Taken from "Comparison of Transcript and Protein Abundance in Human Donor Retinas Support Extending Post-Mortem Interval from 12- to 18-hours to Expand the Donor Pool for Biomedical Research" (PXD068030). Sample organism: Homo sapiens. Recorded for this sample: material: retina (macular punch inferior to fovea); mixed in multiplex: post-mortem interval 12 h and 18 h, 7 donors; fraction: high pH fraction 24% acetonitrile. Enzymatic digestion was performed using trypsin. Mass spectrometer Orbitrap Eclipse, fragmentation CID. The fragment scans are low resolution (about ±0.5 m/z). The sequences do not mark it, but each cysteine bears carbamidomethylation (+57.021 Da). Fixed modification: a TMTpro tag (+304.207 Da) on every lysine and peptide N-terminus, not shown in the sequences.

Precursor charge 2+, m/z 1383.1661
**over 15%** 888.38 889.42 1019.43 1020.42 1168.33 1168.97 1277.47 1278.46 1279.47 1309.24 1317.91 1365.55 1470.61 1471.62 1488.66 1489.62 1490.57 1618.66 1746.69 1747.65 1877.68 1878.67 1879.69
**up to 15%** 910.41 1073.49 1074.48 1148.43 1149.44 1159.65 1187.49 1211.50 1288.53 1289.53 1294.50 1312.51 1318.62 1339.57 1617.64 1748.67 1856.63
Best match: DIETFYNTTVEEMPM[+15.9949]NVADLI 90%
Matched intensity: 57%
Cleavages seen: 8 of 20
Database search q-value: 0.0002
Protein's organism: Homo sapiens
Observed mass: 2764.318 Da
Order not fixed by the main ion series: D1-F5, T9-V10, P14-I21
Peak identities: y8 (888.38) | y8 13C (889.42) | b5 (910.41) | y9 (1019.43) | y9 13C (1020.42) | b6 (1073.49) | b6 13C (1074.48) | y10 (1148.43) | y10 13C (1149.44) | b7 (1187.49) | y11 (1277.47) | y11 13C (1278.46) | b8 (1288.53) | b8 13C (1289.53) | b10-H2O (1470.61) | b10 (1488.66) | b10 13C (1489.62) | b11 (1617.64) | b12 (1746.69) | b13 (1877.68)